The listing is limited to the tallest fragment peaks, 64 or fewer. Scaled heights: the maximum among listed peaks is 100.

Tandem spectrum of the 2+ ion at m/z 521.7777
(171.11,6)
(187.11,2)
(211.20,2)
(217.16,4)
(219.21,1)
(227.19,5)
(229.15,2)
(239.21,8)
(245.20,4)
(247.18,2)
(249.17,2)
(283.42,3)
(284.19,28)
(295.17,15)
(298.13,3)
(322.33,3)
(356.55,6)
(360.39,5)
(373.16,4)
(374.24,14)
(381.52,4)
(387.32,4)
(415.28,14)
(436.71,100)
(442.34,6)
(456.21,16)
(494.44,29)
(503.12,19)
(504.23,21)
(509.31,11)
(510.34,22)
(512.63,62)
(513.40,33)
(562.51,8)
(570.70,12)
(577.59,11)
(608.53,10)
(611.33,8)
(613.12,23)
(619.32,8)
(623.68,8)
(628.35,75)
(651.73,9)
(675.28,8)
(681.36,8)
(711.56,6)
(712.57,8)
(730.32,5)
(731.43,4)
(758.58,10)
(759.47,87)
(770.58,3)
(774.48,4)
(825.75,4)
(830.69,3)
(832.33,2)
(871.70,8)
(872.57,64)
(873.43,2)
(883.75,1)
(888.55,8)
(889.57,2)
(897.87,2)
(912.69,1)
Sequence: GIIMDPFNK(+8)
Confidence in the match: confident, 99%
Close rivals: -
Theoretical neutral mass: 1041.5409 Da; Explained intensity: 53%; Cleavages seen: 5 of 8; Source protein: Uncharacterized protein (NWMN_0141, A0A0H3KA49); Location: 152-160; Precursor neutral mass: 1041.541 Da
Ion assignments:
  171.11 b2
  284.19 b3
  387.32 a4
  415.28 b4
  436.71 y7 2+
  512.63 precursor-H2O 2+
  611.33 y5-NH3
  628.35 y5
  759.47 y6
  774.48 b7
  872.57 y7
  873.43 y7 M+1
  888.55 b8
  889.57 b8 M+1

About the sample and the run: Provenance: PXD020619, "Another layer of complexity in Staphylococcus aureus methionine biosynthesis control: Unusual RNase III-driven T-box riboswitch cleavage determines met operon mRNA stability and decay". Sample: Staphylococcus aureus subsp. aureus str. Newman. The protease here was trypsin. Low-resolution MS/MS; allow 0.5 m/z on fragment masses.